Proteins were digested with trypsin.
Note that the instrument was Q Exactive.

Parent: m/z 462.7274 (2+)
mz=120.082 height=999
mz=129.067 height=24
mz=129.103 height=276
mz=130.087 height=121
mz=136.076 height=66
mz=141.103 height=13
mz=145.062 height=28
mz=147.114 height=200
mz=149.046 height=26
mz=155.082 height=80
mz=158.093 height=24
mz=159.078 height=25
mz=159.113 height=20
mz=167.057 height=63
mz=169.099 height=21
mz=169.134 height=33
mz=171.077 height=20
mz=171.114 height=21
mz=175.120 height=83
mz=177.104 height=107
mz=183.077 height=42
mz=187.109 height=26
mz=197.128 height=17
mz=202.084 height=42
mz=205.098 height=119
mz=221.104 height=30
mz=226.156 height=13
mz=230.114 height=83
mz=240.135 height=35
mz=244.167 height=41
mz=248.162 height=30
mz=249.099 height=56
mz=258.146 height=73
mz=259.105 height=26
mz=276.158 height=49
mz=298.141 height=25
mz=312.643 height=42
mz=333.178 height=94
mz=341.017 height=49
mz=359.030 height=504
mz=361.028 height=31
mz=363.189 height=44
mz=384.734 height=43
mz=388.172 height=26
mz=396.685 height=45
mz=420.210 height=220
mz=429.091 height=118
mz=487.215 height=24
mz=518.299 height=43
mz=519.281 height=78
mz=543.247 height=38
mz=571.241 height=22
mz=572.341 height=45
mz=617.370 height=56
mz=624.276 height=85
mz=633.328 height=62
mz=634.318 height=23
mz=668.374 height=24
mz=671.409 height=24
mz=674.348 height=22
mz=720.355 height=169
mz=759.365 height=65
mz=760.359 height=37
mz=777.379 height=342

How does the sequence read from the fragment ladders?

A precursor at m/z 462.7274 with charge 2+ means a neutral mass of 923.440 Da.

y-ion series, C-terminus onward, starting at 19.018 (water plus a proton):
y1 147.114: +128.096 = K
y2 276.158: +129.044 = E
y3 333.178: +57.020 = G
y4 420.210: +87.032 = S
y5 519.281: +99.071 = V
y6 633.328: +114.047 = N
y7 720.355: +87.027 = S
y8 777.379: +57.024 = G
From the end of the y ladder to the whole peptide (MH+): 147.07 = F

The peptide assignment is FGSNVSGEK, for which the calculated mass is 923.435 Da.

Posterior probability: 99%
Peak assignments:
147.114	y1+
276.158	y2+
333.178	y3+
420.210	y4+
519.281	y5+
633.328	y6+
720.355	y7+
777.379	y8+
205.098	b2+
129.103	y1-H2O+
130.087	y1-NH3+
258.146	y2-H2O+
759.365	y8-H2O+
760.359	y8-NH3+
177.104	a2+
145.062	int GS
159.113	int VS-CO
169.099	int VS-H2O
187.109	int VS
202.084	int SN
259.105	int GSN
120.082	immonium F